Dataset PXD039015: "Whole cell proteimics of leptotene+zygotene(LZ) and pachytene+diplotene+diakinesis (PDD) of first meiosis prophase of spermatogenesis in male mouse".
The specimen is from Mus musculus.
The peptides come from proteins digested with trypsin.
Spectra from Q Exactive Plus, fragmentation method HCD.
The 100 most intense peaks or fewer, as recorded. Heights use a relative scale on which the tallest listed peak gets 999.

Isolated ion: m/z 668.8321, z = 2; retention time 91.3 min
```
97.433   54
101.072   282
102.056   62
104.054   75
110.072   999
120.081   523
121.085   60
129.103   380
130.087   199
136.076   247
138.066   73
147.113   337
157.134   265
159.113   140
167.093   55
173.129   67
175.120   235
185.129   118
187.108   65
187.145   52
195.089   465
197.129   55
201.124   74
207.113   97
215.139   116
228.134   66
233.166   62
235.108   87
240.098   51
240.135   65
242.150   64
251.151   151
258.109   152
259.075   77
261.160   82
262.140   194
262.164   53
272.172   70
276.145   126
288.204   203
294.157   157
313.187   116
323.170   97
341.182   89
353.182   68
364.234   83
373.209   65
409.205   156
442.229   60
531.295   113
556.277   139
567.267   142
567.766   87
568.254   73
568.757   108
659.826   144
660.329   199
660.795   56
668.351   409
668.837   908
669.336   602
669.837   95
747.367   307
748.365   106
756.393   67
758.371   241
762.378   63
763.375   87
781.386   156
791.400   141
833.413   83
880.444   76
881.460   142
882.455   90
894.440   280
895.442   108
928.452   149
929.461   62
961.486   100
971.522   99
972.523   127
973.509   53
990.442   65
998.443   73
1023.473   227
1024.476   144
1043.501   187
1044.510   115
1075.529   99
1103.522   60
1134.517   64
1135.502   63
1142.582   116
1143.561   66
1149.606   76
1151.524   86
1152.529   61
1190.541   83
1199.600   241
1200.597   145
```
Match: HGVGTESLFFDK, very strong, 99%
Calculated mass: 1335.6459 Da
Error: +2.8 ppm
Taxon: Mus musculus
Order not shown by the fragments: G4-E6, S7-L8
Matched peaks: 102.056 -> immonium E; 110.072 -> immonium H; 120.081 -> immonium F; 121.085 -> immonium F 13C; 129.103 -> y1-18; 130.087 -> y1-17; 147.113 -> y1; 167.093 -> a2; 195.089 -> b2; 262.140 -> y2; 276.145 -> b3-18; 294.157 -> b3; 409.205 -> y3; 556.277 -> y4; 659.826 -> precursor-18^2+; 660.329 -> precursor-17^2+; 756.393 -> y6; 763.375 -> b8-18; 781.386 -> b8; 928.452 -> b9; 929.461 -> b9 13C; 1043.501 -> y9; 1044.510 -> y9 13C; 1075.529 -> b10; 1142.582 -> y10; 1190.541 -> b11; 1199.600 -> y11; 1200.597 -> y11 13C